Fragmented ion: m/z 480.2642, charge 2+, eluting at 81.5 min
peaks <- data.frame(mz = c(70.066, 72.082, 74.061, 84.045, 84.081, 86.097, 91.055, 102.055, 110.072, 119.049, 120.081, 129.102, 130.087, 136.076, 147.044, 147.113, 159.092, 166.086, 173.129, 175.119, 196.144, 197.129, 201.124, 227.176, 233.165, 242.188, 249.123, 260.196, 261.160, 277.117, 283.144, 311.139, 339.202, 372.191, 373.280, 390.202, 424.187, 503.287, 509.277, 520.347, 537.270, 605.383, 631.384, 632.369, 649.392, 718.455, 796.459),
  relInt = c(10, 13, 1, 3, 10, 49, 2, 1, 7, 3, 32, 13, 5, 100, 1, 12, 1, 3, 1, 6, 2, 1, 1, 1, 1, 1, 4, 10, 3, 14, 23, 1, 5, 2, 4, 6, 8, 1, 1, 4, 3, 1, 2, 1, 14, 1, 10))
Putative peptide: YFEFLLK (prob. 0.99)
Elemental formula: C50H70N8O11; Calculated mass: 958.5164 Da; Mass error: -2.7 ppm; Bond coverage: 6 of 6; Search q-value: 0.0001; From protein: Uncharacterized protein (MXAN_2526, Q1D9C8); Residues: 25-31; Protein's organism: Myxococcus xanthus
Assigned peaks: 84.045 [imm E-H2O], 84.081 [imm K-NH3], 86.097 [imm L/I], 102.055 [imm E], 120.081 [imm F], 129.102 [y1-H2O], 130.087 [y1-NH3], 136.076 [imm Y], 147.113 [y1], 227.176 [internal LL], 233.165 [internal FL-CO], 242.188 [y2-H2O], 249.123 [internal FE-CO], 260.196 [y2], 261.160 [internal FL], 277.117 [internal FE], 283.144 [a2], 311.139 [b2], 372.191 [internal EFL-H2O], 373.280 [y3], 390.202 [internal EFL], 424.187 [internal FEF], 503.287 [internal EFLL], 520.347 [y4], 537.270 [internal FEFL], 631.384 [y5-H2O], 632.369 [y5-NH3], 649.392 [y5], 796.459 [y6]

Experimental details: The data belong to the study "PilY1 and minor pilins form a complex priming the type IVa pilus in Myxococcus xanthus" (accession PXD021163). The sample under study is from Myxococcus xanthus DK 1622. The digest was prepared with trypsin. The mass spectrometer used for acquisition was Q Exactive.